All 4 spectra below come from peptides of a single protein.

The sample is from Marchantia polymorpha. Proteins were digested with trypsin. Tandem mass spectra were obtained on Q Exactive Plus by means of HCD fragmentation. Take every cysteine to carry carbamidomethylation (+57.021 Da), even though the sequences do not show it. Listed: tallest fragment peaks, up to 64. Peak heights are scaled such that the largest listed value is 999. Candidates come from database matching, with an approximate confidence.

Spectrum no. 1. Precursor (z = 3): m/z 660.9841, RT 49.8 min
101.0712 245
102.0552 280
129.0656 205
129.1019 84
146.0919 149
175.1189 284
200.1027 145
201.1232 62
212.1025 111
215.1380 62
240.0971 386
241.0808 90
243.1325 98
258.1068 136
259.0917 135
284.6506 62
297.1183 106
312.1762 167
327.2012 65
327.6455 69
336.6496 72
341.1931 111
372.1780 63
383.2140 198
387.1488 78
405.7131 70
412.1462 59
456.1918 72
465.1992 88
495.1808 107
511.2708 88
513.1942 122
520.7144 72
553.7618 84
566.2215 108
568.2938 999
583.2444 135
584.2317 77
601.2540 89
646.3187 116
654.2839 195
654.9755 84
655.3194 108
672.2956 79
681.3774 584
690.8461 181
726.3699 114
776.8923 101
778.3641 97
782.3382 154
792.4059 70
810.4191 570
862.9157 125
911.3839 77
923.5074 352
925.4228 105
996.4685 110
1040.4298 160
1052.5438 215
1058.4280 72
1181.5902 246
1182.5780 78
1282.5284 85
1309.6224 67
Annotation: 101.0712: a1 | 102.0552: imm. E | 175.1189: y1 | 200.1027: int(AQ) | 215.1380: int(EL-CO) | 240.0971: b2-NH3 | 241.0808: int(EE-H2O) | 243.1325: int(EL) | 258.1068: int(QE) | 259.0917: int(EE) | 284.6506: y5^2+ | 297.1183: b3-NH3 | 312.1762: y2 | 341.1931: y6^2+ | 372.1780: int(EEL) | 383.2140: y3 | 387.1488: int(QEE) | 405.7131: y7^2+ | 412.1462: b4-NH3 | 511.2708: y4 | 513.1942: b5-NH3 | 568.2938: y5 | 583.2444: b6-H2O | 584.2317: b6-NH3 | 601.2540: b6 | 646.3187: y11-H2O^2+ | 654.2839: b7-H2O | 654.9755: prec-H2O^3+ | 655.3194: y11^2+ | 672.2956: b7 | 681.3774: y6 | 690.8461: y12^2+ | 726.3699: y13^2+ | 776.8923: y14^2+ | 782.3382: b8-H2O | 792.4059: y7-H2O | 810.4191: y7 | 862.9157: y16^2+ | 911.3839: b9-H2O | 923.5074: y8 | 1040.4298: b10-H2O | 1052.5438: y9 | 1058.4280: b10 | 1181.5902: y10
Best candidate: QQGDTAAQEELEIGQAHR (near certain)

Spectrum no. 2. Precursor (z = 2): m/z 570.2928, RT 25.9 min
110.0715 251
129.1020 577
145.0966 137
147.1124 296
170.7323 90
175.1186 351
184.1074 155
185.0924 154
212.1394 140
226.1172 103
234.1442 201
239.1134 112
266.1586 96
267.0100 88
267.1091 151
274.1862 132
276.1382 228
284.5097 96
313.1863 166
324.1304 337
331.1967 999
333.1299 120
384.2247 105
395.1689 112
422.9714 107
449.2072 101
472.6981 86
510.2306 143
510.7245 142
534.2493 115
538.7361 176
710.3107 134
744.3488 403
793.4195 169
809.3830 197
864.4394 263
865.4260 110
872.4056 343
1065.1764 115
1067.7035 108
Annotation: 129.1020: y1-H2O | 147.1124: y1 | 212.1394: b2-CH4SO | 234.1442: y2 | 276.1382: b2 | 313.1863: y3-H2O | 331.1967: y3 | 710.3107: b6 | 793.4195: y7 | 809.3830: b7 | 864.4394: y8
Best candidate: M(ox)KADTFVPSK (near certain)

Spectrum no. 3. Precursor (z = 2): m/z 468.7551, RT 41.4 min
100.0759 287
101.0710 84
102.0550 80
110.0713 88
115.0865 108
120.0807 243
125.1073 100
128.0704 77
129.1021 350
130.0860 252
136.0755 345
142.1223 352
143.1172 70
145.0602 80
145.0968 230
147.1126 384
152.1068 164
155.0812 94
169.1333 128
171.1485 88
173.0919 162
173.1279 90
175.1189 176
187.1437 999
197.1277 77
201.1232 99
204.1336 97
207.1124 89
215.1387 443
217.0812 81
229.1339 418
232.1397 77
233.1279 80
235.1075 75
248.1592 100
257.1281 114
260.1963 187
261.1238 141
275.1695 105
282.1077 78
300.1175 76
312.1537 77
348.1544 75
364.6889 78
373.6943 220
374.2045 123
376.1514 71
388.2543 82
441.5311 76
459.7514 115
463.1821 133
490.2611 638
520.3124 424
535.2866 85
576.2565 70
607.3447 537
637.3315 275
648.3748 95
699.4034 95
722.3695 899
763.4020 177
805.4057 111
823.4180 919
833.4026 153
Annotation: 129.1021: y1-H2O | 130.0860: y1-NH3 | 136.0755: imm. Y | 147.1126: y1 | 187.1437: a2 | 197.1277: b2-H2O | 215.1387: b2 | 217.0812: int(TD) | 233.1279: int(PY-CO) | 260.1963: y2 | 261.1238: int(PY) | 282.1077: int(DSP-H2O) | 300.1175: int(DSP) | 312.1537: b3-H2O | 348.1544: int(SPY) | 374.2045: int(PYL) | 459.7514: prec-H2O^2+ | 463.1821: int(DSPY) | 520.3124: y4 | 607.3447: y5 | 722.3695: y6 | 805.4057: y7-H2O | 823.4180: y7
Best candidate: LTDSPYLK (near certain)
Probable second peptide in the scan: ATDIM(ox)IAGK, 2+, precursor 468.25. Ions: 173.0919: b2 | 204.1336: y2 | 275.1695: y3 | 388.2543: y4 | 535.2866: y5 | 648.3748: y6 | 763.4020: y7

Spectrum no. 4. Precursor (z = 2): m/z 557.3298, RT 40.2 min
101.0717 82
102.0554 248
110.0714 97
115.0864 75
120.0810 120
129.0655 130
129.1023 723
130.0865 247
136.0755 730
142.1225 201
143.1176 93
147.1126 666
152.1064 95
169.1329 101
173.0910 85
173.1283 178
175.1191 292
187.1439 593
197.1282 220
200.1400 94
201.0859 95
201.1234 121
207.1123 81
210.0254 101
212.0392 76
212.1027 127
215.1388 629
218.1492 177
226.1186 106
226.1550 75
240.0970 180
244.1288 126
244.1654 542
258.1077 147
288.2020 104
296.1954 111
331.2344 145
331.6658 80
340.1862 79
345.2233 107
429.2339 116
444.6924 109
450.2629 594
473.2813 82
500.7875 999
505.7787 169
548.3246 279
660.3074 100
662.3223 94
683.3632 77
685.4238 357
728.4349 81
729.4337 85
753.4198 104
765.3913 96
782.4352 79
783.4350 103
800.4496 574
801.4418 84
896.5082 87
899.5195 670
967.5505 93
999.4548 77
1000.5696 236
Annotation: 102.0554: imm. E | 129.1023: y1-H2O | 130.0865: y1-NH3 | 147.1126: y1 | 187.1439: a2 | 197.1282: b2-H2O | 200.1400: y2-H2O | 201.1234: y2-NH3 | 215.1388: b2 | 218.1492: y2 | 226.1550: int(KP) | 244.1288: int(DK) | 296.1954: b3-H2O | 331.2344: y3 | 340.1862: int(PEL) | 429.2339: b4 | 450.2629: y8^2+ | 500.7875: y9^2+ | 548.3246: prec-H2O^2+ | 685.4238: y6 | 782.4352: y7-H2O | 800.4496: y7 | 896.5082: b8 | 899.5195: y8 | 967.5505: b9 | 1000.5696: y9
Best candidate: LTVDKPELAK (near certain)

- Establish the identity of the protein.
  SEC7 domain-containing protein (AXG93_2637s1050, A0A176VEI4).